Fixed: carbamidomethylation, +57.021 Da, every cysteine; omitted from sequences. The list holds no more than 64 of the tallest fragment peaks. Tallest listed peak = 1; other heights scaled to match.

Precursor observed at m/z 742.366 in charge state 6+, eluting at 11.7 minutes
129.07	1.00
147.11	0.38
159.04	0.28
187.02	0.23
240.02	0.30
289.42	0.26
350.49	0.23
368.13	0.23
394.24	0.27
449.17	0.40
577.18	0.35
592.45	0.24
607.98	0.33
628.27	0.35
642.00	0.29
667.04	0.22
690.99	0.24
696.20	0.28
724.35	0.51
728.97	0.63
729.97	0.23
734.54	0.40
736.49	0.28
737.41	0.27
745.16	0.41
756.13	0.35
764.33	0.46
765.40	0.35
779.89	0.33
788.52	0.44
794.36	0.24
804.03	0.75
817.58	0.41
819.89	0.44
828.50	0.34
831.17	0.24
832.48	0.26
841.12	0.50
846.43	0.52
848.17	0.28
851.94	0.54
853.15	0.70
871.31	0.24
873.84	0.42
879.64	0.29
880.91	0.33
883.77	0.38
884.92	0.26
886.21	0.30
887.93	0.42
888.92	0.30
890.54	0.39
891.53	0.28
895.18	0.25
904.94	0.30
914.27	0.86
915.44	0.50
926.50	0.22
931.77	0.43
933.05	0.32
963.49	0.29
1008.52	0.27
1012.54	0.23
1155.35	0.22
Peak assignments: {"a1 or y1-H2O": 129.07, "y1": 147.11, "b4++": 289.42, "b3": 449.17, "b4": 577.18, "b11++": 696.20, "b12++": 724.35, "y13++": 728.97, "b13++": 788.52, "b20+++": 804.03, "y7": 817.58, "y15++": 828.50, "b15++": 887.93, "b7": 890.54, "b7 13C": 891.53, "y8": 914.27, "y8 13C": 915.44, "b17++": 1008.52}
Best candidate: REYQQQGVTHYGQQALQHQQQQQQAGQQTKPPKDESNK isolated at M+1 (confidence 95%)
Modifications: none
Monoisotopic mass: 4447.1402 Da
Backbone bonds with an ion: 14 of 37
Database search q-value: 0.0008
Source protein: RNA helicase (mahe, Q9W3M7)
Protein's organism: Drosophila melanogaster

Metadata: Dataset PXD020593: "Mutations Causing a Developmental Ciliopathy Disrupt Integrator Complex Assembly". The study's record names Drosophila melanogaster and Homo sapiens. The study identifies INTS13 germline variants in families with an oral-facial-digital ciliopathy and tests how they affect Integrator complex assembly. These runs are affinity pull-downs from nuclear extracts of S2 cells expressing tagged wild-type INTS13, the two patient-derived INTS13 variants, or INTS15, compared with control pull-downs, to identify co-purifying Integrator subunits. Proteins were cut into peptides with trypsin. The mass spectrometer was Orbitrap Fusion. Fragment tolerance: 0.5 m/z.